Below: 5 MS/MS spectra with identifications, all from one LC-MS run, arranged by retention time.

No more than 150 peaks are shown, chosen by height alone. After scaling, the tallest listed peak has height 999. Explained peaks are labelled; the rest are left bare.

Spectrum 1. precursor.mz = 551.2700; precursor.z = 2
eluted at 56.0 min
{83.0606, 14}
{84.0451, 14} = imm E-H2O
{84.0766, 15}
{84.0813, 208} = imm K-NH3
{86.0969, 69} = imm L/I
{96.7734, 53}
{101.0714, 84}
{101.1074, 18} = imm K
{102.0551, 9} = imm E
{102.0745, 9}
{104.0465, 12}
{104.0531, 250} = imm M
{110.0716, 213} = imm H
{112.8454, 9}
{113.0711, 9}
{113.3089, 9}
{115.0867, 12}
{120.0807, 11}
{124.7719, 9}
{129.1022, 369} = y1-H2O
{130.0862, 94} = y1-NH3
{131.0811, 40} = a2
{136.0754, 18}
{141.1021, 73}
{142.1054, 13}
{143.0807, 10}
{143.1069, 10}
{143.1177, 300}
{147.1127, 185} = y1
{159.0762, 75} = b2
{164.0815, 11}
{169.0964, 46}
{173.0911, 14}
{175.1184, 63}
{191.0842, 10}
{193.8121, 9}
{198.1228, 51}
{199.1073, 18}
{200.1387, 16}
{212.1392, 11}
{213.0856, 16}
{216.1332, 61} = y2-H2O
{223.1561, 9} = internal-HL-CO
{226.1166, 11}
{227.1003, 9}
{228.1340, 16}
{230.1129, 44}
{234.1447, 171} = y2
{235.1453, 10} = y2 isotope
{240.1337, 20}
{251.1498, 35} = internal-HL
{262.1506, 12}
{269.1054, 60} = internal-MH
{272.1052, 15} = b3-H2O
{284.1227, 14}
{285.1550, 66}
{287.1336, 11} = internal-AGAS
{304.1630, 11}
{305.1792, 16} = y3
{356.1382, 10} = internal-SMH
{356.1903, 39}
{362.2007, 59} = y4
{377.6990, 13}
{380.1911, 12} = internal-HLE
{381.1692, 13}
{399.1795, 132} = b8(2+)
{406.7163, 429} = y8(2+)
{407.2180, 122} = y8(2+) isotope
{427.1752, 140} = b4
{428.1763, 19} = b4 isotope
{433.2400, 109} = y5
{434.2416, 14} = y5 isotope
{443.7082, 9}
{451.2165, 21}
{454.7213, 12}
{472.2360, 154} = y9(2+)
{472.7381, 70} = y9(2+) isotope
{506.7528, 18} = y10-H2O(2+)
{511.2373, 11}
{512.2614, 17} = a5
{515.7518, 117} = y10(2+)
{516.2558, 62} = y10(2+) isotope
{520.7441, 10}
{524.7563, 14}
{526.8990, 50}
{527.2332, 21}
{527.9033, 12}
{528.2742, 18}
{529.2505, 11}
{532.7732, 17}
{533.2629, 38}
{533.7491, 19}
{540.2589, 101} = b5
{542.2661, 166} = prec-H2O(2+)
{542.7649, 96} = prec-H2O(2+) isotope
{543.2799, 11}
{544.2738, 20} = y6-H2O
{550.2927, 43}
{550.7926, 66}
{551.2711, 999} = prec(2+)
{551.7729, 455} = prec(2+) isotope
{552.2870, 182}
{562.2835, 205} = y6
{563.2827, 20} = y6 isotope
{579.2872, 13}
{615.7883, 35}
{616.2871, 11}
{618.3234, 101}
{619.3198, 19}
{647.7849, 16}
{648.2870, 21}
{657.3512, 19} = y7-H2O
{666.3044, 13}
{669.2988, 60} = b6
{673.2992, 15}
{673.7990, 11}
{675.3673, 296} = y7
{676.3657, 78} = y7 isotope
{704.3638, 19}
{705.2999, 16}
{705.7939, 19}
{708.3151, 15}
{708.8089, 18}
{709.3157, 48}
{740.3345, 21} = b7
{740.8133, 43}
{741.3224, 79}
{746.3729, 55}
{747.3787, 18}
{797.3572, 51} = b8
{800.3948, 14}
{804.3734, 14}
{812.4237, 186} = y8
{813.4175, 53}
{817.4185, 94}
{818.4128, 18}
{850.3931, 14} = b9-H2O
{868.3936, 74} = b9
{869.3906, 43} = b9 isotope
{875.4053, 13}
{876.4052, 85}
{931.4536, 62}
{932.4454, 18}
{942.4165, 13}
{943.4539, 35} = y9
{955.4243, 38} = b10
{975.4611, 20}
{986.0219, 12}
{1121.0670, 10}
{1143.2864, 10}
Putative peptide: ASMHLEAGASK, very strong

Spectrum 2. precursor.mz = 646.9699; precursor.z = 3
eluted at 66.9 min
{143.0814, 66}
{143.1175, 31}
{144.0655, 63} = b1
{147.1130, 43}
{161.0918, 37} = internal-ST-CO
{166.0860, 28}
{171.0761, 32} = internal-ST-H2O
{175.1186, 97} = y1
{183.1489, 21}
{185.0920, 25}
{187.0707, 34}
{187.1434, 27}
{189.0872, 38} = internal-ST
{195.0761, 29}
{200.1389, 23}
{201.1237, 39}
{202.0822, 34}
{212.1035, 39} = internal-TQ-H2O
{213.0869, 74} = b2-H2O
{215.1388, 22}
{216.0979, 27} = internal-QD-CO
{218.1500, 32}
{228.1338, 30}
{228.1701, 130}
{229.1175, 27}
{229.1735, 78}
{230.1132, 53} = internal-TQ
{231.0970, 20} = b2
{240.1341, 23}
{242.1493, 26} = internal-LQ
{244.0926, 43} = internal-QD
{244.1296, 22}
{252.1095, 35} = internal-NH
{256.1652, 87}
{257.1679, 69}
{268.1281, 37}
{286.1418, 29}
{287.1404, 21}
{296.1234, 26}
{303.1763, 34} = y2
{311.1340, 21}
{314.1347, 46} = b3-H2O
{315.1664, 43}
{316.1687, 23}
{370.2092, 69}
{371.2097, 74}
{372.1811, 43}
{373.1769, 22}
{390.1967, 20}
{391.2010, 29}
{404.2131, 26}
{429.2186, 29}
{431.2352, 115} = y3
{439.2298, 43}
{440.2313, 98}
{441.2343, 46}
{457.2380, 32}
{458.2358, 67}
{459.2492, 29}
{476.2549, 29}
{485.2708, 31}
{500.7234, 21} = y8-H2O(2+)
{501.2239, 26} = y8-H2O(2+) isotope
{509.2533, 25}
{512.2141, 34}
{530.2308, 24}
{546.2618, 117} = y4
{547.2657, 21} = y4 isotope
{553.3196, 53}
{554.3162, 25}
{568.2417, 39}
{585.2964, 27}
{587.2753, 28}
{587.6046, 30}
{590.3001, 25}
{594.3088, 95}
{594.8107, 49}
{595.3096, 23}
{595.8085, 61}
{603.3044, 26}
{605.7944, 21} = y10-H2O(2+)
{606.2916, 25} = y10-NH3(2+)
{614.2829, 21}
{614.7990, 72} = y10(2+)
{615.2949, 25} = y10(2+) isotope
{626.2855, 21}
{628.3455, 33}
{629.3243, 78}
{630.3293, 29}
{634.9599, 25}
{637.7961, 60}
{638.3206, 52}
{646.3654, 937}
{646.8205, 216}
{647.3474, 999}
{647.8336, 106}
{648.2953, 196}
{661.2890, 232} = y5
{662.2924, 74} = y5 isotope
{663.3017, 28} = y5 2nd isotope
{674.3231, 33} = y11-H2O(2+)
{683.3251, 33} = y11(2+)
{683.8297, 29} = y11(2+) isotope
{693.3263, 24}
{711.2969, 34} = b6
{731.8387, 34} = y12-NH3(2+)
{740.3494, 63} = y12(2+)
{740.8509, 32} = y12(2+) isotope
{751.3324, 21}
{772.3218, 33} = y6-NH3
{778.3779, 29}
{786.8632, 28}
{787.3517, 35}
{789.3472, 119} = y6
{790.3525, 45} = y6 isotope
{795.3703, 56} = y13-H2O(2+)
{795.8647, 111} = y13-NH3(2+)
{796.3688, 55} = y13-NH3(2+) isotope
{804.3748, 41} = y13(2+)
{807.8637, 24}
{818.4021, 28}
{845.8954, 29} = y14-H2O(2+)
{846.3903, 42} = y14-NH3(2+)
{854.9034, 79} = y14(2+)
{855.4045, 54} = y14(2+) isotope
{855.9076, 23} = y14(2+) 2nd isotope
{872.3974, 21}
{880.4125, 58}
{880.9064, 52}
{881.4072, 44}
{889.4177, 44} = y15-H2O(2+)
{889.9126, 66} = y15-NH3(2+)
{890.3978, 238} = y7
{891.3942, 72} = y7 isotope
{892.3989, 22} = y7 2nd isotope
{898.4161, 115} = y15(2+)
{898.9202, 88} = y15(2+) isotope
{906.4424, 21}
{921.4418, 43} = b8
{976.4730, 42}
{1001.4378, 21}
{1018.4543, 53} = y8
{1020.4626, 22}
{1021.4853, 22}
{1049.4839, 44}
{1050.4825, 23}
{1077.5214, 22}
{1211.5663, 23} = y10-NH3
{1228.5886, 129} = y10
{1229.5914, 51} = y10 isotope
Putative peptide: [Acetyl]-TSTQNHPLQTQDDQQR, very strong

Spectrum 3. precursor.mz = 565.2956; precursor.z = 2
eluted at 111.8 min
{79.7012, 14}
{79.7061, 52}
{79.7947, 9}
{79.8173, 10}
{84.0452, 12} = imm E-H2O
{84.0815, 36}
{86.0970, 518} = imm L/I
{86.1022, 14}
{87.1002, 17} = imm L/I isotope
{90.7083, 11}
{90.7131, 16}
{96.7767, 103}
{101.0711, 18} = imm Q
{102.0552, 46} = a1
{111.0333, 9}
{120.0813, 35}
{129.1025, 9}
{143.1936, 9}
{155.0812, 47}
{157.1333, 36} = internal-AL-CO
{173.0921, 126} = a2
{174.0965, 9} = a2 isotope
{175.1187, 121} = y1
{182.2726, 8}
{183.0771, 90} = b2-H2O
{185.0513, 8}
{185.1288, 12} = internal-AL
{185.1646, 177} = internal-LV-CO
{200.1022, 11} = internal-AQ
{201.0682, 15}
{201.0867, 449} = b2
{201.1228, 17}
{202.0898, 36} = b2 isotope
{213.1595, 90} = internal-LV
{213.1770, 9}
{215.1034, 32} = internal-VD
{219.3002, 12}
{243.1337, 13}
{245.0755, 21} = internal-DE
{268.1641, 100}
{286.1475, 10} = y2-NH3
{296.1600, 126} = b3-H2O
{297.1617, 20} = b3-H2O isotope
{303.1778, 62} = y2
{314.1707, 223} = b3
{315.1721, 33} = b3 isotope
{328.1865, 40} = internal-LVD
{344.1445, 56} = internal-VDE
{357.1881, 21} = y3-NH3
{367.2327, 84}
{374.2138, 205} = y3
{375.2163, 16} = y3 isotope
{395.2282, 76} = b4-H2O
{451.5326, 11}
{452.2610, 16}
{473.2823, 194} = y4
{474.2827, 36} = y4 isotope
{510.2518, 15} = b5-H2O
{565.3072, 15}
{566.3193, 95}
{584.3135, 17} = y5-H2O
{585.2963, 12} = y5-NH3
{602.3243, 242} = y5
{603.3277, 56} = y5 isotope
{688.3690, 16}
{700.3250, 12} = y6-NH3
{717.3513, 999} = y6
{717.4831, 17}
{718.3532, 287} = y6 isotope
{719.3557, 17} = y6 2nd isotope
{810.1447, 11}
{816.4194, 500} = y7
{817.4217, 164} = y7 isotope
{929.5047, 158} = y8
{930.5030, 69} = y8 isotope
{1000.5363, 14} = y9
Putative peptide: EALVDEVAQR, very strong

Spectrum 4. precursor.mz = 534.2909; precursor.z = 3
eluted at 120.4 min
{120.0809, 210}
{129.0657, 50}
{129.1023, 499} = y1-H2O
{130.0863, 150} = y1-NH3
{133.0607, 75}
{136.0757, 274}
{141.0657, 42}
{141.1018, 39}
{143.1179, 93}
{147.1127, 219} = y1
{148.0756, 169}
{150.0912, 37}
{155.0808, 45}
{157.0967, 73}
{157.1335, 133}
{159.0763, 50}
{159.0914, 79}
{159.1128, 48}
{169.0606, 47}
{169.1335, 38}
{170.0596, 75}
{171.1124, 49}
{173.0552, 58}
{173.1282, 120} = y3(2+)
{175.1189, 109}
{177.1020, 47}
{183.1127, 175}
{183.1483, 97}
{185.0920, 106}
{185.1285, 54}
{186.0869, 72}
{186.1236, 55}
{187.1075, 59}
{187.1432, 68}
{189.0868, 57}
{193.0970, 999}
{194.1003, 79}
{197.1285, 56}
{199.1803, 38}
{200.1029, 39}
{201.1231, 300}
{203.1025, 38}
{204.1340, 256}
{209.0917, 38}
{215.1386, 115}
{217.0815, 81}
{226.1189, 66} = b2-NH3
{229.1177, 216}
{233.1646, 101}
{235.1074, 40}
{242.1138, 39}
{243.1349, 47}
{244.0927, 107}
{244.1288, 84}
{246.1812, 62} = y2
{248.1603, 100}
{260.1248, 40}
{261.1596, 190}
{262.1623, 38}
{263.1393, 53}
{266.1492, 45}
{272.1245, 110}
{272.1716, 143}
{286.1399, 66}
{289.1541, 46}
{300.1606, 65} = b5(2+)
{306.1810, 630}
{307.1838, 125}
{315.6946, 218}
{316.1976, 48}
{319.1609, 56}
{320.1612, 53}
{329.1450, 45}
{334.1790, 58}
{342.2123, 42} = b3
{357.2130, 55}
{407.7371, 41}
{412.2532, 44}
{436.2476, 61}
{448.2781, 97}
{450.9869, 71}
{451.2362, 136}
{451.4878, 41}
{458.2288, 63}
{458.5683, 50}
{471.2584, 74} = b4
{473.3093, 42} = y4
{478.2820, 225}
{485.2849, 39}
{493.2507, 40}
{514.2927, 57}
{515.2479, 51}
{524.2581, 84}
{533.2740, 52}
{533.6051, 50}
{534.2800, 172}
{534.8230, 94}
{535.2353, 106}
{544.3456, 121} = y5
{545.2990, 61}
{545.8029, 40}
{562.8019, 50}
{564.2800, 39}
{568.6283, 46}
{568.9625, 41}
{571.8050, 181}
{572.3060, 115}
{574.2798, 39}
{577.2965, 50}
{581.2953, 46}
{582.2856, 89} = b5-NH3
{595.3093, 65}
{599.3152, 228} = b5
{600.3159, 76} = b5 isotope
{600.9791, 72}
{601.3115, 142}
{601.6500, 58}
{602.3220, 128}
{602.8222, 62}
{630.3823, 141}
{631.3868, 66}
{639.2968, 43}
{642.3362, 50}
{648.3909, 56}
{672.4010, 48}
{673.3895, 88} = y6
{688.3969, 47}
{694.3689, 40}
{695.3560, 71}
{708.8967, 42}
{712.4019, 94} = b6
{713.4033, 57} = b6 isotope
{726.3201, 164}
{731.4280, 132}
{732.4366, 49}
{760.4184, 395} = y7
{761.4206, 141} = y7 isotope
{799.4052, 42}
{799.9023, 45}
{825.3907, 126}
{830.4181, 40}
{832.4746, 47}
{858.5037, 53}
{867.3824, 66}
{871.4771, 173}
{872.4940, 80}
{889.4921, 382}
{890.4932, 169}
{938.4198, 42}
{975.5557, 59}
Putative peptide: NKVEQLESEAQVVK, strong

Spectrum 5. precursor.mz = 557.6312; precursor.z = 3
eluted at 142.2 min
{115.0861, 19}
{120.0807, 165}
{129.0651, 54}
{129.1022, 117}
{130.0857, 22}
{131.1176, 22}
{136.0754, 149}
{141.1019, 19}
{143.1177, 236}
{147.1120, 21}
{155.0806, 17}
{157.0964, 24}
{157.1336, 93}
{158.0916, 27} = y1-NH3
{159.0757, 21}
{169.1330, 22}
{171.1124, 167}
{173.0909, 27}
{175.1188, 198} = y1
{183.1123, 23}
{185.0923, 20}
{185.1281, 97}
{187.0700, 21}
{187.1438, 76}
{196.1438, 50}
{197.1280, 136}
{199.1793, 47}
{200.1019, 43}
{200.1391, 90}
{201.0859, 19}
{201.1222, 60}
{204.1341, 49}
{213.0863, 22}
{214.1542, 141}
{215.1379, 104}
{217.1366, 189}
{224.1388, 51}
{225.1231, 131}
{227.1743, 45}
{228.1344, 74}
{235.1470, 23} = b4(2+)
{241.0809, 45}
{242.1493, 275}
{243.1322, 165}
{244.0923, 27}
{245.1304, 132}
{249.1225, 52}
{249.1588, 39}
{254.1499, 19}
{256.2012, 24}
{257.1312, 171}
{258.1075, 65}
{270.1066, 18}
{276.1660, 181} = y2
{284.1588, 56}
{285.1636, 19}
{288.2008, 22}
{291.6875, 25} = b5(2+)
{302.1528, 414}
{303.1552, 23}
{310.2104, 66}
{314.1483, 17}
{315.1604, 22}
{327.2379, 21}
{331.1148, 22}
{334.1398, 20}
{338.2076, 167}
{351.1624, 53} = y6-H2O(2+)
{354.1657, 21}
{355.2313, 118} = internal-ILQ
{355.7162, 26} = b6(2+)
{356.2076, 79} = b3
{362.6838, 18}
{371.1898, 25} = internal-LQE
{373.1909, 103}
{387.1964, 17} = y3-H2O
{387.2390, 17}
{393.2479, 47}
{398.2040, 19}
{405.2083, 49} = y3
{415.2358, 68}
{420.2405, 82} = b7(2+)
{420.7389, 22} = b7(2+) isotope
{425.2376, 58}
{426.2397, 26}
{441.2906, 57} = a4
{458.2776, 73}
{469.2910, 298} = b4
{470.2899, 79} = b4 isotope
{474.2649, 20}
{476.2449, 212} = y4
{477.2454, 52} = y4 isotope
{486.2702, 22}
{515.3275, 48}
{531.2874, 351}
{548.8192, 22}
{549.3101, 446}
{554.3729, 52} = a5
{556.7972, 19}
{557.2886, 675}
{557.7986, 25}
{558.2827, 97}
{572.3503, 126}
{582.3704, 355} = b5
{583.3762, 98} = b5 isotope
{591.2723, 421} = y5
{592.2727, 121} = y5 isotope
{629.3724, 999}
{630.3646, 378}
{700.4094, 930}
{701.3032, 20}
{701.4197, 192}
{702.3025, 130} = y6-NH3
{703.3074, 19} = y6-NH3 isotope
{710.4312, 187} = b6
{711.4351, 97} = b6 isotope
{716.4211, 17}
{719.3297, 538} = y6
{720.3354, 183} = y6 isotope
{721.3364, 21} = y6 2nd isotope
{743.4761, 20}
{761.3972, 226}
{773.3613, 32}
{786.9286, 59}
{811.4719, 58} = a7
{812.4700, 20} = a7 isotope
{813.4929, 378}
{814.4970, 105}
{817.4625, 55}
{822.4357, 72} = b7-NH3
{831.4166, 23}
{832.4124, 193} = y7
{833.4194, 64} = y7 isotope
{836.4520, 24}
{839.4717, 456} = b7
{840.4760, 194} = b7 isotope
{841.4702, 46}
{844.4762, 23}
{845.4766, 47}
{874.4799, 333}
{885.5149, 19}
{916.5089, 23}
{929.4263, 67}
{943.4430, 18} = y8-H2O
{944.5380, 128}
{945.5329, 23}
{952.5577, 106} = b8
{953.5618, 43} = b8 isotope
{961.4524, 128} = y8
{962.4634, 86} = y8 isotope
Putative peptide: RQAILQELQDAETR, very strong
Probable co-eluting peptide: GIMLAGGGALVR [z=2] - b2 171.1124, b3 302.1528, b4 415.2358, b5 486.2702, y5 515.3275, y6 572.3503, y7 629.3724, y8 700.4094, y9 813.4929, y10 944.5380

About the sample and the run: Conditions of this sample: organism: Synechococcus; treatment: cyanophage infection. Digestion enzyme: trypsin. The measurements used Q Exactive as the mass spectrometer and HCD for fragmentation.